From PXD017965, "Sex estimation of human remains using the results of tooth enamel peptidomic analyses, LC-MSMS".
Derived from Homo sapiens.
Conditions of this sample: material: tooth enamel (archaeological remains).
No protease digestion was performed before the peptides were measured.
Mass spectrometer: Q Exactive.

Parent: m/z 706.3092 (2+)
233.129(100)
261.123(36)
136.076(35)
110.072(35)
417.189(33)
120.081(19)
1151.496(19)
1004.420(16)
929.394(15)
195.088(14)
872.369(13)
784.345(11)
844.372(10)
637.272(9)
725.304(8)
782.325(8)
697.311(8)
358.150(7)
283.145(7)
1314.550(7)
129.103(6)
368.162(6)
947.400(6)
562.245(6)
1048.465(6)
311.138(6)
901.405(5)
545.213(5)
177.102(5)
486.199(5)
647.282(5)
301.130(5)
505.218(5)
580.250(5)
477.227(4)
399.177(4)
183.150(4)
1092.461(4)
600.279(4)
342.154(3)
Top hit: PYFGYFGYHGFG - 0.99
Modified residues: none
Formula: C73H82N14O16
Cleavages seen: 8 of 11
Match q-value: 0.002
From protein: Enamelin (ENAM, Q9NRM1)
Position in protein: 198-209
Measured neutral mass: 1410.604 Da
Explained peaks: 417.189 y4 | 580.250 y5 | 637.272 y6 | 784.345 y7 | 947.400 y8 | 1004.420 y9 | 1151.496 y10 | 1314.550 y11 | 261.123 b2 | 399.177 y4-18 | 233.129 a2 | 697.311 p-18^2 | 195.088 int(HG) | 283.145 int(YF-28) | 301.130 int(YH) | 311.138 int(YF) | 342.154 int(HGF) | 358.150 int(GYH) | 368.162 int(YFG) | 505.218 int(FGYH) | 110.072 immonium H | 120.081 immonium F | 136.076 immonium Y